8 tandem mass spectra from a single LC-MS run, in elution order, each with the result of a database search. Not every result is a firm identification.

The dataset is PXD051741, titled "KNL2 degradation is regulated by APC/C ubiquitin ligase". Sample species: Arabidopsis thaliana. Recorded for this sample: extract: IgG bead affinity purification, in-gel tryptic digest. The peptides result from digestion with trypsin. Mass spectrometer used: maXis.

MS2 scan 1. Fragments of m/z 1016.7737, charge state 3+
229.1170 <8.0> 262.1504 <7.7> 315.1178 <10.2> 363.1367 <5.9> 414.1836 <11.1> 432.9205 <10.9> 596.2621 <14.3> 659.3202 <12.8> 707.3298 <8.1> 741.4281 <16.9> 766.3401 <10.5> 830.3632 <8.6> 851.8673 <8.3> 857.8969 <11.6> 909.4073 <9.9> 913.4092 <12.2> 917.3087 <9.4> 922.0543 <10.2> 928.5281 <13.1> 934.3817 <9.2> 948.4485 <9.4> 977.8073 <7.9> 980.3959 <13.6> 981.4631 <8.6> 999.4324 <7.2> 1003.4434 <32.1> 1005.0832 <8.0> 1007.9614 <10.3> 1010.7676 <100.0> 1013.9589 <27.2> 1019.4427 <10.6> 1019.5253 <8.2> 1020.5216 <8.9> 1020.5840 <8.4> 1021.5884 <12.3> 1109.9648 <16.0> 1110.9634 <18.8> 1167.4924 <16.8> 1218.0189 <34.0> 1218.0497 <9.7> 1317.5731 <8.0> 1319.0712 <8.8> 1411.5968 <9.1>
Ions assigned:
y2	262.1504
y7	830.3632
y15++	909.4073
y20++	1167.4924
y21++	1218.0189
y23++	1317.5731
b2	229.1170
b20++	1109.9648
b6-H2O	596.2621
precursor-H2O+++	1010.7676
Candidate: EVGEAQTSQN(deam)GEINYHETTENHTSESR, 85%; alternatively something unlisted, 15%
Calculated monoisotopic mass: 3047.2977 Da; Precursor neutral mass: 3047.299 Da

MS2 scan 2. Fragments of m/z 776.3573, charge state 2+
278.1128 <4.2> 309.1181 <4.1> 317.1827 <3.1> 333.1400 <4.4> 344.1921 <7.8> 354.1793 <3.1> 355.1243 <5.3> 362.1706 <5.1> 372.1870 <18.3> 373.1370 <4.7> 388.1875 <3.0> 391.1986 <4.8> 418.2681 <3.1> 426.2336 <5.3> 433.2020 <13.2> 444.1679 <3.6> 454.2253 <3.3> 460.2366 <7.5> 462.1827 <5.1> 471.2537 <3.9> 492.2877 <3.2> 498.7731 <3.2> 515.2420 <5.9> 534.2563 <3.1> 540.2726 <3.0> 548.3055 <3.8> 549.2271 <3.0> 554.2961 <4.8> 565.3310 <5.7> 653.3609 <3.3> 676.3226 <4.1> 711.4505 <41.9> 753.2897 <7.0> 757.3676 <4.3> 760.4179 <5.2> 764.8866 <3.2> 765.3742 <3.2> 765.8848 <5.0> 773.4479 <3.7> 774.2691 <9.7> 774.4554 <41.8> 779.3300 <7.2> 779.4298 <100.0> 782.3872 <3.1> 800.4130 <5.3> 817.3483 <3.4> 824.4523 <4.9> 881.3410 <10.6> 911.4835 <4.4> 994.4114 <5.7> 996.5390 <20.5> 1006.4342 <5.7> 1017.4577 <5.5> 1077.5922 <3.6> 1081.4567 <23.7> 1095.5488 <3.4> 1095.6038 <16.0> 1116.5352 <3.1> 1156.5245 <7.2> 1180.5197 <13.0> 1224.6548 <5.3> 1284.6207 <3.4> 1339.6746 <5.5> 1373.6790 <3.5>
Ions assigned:
y5	549.2271
y7	753.2897
y8	881.3410
y9	994.4114
y10	1081.4567
y11	1180.5197
b4	372.1870
b5	471.2537
y10-CH4SO	1017.4577
b4-H2O	354.1793
b5-NH3	454.2253
b6-H2O	540.2726
b7-H2O	653.3609
a4	344.1921
Candidate: SANVVSIQGM(ox)N(deam)GDSR, 80%; alternatively something unlisted, 20%
Precursor neutral mass: 1550.700 Da

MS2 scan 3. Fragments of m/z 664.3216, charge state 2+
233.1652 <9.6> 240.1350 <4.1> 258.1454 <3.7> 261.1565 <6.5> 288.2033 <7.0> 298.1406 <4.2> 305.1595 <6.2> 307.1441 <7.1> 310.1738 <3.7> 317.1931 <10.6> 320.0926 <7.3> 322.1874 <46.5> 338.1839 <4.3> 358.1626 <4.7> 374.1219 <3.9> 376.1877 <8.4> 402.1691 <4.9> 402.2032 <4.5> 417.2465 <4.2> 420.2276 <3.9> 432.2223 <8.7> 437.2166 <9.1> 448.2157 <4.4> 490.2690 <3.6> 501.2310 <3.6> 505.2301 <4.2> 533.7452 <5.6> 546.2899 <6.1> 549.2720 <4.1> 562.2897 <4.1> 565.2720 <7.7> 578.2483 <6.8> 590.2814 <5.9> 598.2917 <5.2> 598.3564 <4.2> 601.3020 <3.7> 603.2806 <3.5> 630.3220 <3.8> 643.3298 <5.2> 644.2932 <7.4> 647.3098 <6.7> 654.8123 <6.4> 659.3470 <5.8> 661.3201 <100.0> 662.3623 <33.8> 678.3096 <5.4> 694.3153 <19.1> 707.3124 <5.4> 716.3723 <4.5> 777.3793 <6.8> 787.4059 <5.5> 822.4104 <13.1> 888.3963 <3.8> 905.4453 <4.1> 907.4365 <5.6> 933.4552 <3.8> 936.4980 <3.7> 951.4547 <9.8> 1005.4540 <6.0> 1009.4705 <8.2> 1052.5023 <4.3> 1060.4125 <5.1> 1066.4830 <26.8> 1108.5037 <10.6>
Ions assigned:
y2	322.1874
y3	437.2166
y4	565.2720
y5	694.3153
y6	822.4104
y7	951.4547
y8	1066.4830
y8++	533.7452
y9++	590.2814
b2	261.1565
b3	376.1877
b4	505.2301
b8	1005.4540
y2-NH3	305.1595
a2	233.1652
precursor-H2O++	654.8123
int LDE	358.1626
int KEQD	501.2310
Candidate: FLDEKEQDFR selected as M+1, 99%
Calculated monoisotopic mass: 1325.6252 Da; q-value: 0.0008; Precursor neutral mass: 1326.629 Da (M+1 peak)

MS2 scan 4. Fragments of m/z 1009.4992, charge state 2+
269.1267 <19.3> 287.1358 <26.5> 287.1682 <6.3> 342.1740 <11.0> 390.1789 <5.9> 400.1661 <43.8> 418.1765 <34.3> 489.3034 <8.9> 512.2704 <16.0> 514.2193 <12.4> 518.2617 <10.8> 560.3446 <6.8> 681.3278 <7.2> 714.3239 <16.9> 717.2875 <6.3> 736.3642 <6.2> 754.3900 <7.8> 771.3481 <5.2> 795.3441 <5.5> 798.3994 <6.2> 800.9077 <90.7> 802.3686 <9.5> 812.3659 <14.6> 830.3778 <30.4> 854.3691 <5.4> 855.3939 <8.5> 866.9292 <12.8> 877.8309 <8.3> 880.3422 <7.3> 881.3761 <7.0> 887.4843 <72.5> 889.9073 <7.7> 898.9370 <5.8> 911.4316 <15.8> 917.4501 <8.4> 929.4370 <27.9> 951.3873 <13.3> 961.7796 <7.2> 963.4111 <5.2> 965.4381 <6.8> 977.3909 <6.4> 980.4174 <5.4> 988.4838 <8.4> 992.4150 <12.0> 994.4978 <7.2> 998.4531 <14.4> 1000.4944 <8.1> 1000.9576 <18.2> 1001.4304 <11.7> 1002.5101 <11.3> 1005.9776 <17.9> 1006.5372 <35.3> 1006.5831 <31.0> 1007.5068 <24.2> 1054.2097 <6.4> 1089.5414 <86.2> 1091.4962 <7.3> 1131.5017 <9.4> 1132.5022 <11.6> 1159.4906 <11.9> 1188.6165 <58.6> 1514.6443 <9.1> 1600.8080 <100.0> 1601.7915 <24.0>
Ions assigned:
y5	489.3034
y6	560.3446
y9	887.4843
y10	1002.5101
y11	1089.5414
y12	1188.6165
y16	1600.8080
y16++	800.9077
b3	287.1358
b4	418.1765
b7	717.2875
b8	830.3778
b9	929.4370
b11	1131.5017
b3-H2O	269.1267
b4-H2O	400.1661
b8-H2O	812.3659
b9-H2O	911.4316
b10-H2O	998.4531
a4	390.1789
precursor-H2O++	1000.4944
int PDSLV	512.2704
b11 isotope	1132.5022
Candidate: GQTMPDSLVSDPETATVAAK, 90%
Calculated monoisotopic mass: 2016.9674 Da; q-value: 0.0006; Precursor neutral mass: 2016.984 Da

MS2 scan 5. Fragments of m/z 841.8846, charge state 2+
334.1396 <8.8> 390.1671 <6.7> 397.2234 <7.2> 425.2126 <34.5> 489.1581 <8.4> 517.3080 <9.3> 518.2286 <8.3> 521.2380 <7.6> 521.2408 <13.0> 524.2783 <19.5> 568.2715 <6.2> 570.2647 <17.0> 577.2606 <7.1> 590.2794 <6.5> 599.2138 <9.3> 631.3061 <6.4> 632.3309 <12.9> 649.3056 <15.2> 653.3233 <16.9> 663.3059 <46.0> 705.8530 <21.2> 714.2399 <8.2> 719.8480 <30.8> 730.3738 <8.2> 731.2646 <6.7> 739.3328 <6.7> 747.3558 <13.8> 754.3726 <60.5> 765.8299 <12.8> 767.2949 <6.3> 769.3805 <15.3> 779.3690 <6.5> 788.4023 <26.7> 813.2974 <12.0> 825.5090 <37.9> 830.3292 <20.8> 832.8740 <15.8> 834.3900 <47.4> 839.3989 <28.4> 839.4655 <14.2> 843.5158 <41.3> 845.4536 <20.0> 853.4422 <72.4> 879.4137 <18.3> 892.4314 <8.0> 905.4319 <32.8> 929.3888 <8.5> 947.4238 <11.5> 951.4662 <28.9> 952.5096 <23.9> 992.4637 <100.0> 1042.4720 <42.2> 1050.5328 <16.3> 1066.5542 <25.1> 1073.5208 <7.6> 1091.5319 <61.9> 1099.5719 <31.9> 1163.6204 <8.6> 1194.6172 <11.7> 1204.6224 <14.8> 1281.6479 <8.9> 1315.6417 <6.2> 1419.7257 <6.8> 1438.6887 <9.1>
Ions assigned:
y3	425.2126
y4	524.2783
y5	653.3233
y6	754.3726
y7	853.4422
y8	952.5096
y9	1066.5542
y10	1194.6172
y11	1281.6479
b5	489.1581
b7	731.2646
b8	830.3292
b9	929.3888
y11-H2O++	632.3309
y13-NH3++	747.3558
b6-H2O	599.2138
b7-NH3	714.2399
b8-NH3	813.2974
precursor-H2O++	832.8740
Candidate: N(deam)GDNSQNVVTEVYSR, 80%; alternatively NGDN(deam)SQNVVTEVYSR, 15%
The doubt is over which residue is modified.
Precursor neutral mass: 1681.755 Da

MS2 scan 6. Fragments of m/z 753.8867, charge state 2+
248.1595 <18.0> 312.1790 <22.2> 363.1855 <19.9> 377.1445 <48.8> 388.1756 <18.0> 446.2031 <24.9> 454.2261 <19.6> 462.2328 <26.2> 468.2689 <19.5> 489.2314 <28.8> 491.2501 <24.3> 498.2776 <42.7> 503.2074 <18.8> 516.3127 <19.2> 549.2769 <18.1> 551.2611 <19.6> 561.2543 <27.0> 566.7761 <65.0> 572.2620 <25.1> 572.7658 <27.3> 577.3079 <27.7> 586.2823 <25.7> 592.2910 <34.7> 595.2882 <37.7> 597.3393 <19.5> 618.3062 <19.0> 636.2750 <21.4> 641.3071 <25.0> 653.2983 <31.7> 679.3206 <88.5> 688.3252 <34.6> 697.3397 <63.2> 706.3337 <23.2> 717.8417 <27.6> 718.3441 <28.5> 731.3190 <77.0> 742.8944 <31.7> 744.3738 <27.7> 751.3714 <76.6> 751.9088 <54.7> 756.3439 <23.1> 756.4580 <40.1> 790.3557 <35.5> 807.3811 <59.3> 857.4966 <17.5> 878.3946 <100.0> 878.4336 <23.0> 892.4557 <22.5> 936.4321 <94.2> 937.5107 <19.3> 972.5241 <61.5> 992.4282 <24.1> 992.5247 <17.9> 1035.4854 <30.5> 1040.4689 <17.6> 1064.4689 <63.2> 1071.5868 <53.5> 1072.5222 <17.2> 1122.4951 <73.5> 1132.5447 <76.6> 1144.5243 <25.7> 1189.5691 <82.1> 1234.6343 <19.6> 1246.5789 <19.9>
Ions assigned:
y2	312.1790
y4	498.2776
y5	597.3393
y7	857.4966
y8	972.5241
y9	1071.5868
y10	1234.6343
Candidate: GGASYVDFLVSVHR, 90%
Calculated monoisotopic mass: 1505.7627 Da; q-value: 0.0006; Precursor neutral mass: 1505.759 Da

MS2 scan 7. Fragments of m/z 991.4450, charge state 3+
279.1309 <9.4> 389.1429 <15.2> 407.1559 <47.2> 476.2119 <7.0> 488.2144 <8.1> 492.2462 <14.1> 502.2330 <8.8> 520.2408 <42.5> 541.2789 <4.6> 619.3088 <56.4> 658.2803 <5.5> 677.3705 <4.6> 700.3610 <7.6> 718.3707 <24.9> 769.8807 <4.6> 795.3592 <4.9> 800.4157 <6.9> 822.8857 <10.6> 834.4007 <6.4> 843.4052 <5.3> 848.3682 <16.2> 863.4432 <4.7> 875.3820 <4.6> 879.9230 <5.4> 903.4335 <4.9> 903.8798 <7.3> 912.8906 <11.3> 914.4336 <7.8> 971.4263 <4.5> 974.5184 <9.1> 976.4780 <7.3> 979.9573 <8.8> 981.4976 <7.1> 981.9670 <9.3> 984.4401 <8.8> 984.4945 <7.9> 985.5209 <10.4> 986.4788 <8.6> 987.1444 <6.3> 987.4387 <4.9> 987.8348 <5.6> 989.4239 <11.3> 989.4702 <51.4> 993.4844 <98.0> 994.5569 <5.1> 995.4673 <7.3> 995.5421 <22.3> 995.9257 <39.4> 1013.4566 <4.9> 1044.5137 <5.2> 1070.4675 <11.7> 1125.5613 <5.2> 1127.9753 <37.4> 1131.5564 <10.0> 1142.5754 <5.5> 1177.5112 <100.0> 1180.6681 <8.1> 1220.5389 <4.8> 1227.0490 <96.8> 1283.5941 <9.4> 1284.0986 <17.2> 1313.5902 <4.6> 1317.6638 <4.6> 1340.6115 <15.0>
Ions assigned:
y7	795.3592
y15++	848.3682
y16++	912.8906
y19++	1070.4675
y20++	1127.9753
y21++	1177.5112
y22++	1227.0490
y23++	1283.5941
y24++	1340.6115
b3	407.1559
b4	520.2408
b5	619.3088
b6	718.3707
y16-H2O++	903.8798
b3-H2O	389.1429
b4-H2O	502.2330
b6-H2O	700.3610
a4	492.2462
y23++ isotope	1284.0986
Candidate: (ac)-YSNIVVDDTVEPDENETSKPTDYDGK, 35%; alternatively something unlisted, 65%
Precursor neutral mass: 2971.313 Da

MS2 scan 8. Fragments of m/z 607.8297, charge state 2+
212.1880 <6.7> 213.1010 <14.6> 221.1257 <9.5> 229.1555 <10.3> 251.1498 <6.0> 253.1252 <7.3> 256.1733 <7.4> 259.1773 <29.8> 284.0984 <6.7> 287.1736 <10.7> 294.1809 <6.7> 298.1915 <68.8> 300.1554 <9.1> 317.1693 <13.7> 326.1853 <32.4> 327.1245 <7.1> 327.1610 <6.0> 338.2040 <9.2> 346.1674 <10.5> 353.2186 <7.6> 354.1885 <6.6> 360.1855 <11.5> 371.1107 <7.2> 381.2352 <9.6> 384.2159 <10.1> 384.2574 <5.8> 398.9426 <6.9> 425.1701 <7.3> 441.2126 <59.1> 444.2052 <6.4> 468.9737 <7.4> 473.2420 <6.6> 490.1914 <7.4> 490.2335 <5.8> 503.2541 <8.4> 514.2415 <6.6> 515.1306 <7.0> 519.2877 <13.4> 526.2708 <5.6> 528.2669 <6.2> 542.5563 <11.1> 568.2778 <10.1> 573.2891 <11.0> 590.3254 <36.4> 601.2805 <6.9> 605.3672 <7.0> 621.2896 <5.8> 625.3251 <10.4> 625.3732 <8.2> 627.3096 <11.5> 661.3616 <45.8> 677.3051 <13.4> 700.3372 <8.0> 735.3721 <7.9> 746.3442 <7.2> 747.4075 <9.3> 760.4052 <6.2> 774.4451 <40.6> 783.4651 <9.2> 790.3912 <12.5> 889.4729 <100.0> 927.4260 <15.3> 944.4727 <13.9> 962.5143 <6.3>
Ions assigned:
y5	519.2877
y6	590.3254
y7	661.3616
y8	774.4451
y9	889.4729
b2	326.1853
b3	441.2126
y3-NH3	346.1674
a2	298.1915
int DLA	300.1554
Candidate: (+26)-LWDLAAGVSTR, 85%; alternatively something unlisted, 15%
Calculated monoisotopic mass: 1213.6455 Da; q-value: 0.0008; Precursor neutral mass: 1213.645 Da